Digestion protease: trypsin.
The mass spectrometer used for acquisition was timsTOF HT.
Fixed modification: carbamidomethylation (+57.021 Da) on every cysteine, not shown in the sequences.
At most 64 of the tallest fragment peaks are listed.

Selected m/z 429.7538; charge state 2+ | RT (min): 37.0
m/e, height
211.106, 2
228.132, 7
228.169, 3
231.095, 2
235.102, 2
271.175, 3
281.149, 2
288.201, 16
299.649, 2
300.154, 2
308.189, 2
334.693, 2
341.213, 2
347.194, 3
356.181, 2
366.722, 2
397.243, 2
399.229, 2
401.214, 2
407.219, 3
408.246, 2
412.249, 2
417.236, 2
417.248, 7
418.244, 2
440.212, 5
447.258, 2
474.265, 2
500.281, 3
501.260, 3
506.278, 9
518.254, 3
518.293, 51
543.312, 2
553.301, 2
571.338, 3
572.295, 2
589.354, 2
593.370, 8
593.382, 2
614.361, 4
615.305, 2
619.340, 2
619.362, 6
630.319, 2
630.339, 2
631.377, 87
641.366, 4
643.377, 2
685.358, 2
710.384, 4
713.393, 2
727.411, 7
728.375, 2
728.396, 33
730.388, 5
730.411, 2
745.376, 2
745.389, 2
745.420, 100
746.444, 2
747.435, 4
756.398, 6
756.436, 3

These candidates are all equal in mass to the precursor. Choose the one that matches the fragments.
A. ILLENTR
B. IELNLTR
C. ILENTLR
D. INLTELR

D (INLTELR). A count of matched b and y ions gives 1 for A, 1 for B, 2 for C and 7 for D.

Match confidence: 0.99
Identified fragments:
288.201	y2
417.248	y3
518.293	y4
631.377	y5
745.420	y6
228.132	b2
341.213	b3
271.175	y2-NH3
399.229	y3-H2O
500.281	y4-H2O
501.260	y4-NH3
614.361	y5-NH3
727.411	y6-H2O
728.396	y6-NH3
211.106	b2-NH3
553.301	b5-H2O
231.095	TE internal